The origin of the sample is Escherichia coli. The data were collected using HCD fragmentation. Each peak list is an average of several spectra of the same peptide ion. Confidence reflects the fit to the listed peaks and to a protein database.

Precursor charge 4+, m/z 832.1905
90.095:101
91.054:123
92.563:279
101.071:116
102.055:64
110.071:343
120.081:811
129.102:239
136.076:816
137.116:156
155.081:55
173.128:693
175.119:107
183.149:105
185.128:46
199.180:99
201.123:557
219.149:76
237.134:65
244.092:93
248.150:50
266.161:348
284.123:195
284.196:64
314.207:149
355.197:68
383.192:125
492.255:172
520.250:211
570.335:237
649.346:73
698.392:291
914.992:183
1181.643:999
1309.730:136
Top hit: TVILNEGDFVVFYPGEVHKPLCAVGAPAQVR, fairly confident
Modified residues: none
Elemental formula: C153H237N39O42S
Calculated monoisotopic mass: 3324.7329 Da
Intensity explained: 80%
Protein's organism: Escherichia coli
Order taken from the database: T1-V2, L4-Y13, P14-H18, P20-V24, G25-A26, P27-V30
Fragment ions:
imm. Q 101.071
imm. E 102.055
imm. H 110.071
imm. F 120.081
imm. Y 136.076
internal PG 155.081
a2 173.128
y1 175.119
b2 201.123
internal VH 237.134
internal NE 244.092
internal HK 266.161
internal PGE 284.123
b3 314.207
internal PGEV 383.192
internal PGEVH 520.250
y5 570.335
y7 698.392
y18^2 914.992
y12 1181.643
y13 1309.730